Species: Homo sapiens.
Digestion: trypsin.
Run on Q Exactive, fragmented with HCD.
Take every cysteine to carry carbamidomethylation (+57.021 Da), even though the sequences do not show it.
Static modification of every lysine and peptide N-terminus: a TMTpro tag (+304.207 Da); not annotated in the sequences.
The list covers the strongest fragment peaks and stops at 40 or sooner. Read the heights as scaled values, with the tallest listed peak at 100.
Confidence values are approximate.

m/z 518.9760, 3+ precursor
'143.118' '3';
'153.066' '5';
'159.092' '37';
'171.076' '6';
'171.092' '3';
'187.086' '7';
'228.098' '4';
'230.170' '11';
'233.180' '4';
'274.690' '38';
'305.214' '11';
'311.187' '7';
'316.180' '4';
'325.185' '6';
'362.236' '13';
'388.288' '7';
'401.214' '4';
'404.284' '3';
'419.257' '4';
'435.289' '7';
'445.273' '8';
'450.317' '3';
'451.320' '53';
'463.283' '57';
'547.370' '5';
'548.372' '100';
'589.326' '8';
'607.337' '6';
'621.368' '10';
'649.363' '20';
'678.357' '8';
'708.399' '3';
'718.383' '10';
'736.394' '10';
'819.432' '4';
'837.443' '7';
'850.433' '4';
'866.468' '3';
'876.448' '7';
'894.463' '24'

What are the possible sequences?
GTWSTGLPK
How sure: confident, 99%

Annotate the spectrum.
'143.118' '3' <unassigned>;
'153.066' '5' <unassigned>;
'159.092' '37' <imm W>;
'171.076' '6' <unassigned>;
'171.092' '3' <unassigned>;
'187.086' '7' <unassigned>;
'228.098' '4' <unassigned>;
'230.170' '11' <unassigned>;
'233.180' '4' <unassigned>;
'274.690' '38' <y2++>;
'305.214' '11' <whole tag>;
'311.187' '7' <unassigned>;
'316.180' '4' <unassigned>;
'325.185' '6' <unassigned>;
'362.236' '13' <b1+>;
'388.288' '7' <unassigned>;
'401.214' '4' <unassigned>;
'404.284' '3' <unassigned>;
'419.257' '4' <unassigned>;
'435.289' '7' <a2+>;
'445.273' '8' <b2-H2O+>;
'450.317' '3' <unassigned>;
'451.320' '53' <y1+>;
'463.283' '57' <b2+>;
'547.370' '5' <unassigned>;
'548.372' '100' <y2+>;
'589.326' '8' <unassigned>;
'607.337' '6' <unassigned>;
'621.368' '10' <a3+>;
'649.363' '20' <b3+>;
'678.357' '8' <unassigned>;
'708.399' '3' <a4+>;
'718.383' '10' <b4-H2O+>;
'736.394' '10' <b4+>;
'819.432' '4' <b5-H2O+>;
'837.443' '7' <b5+>;
'850.433' '4' <unassigned>;
'866.468' '3' <a6+>;
'876.448' '7' <b6-H2O+>;
'894.463' '24' <b6+>

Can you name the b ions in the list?
b1, b2, b3, b4, b5 and b6.

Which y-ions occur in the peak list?
y1 and y2.

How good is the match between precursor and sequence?
m/z calculated: 518.9760. Resulting error: -0.1 ppm.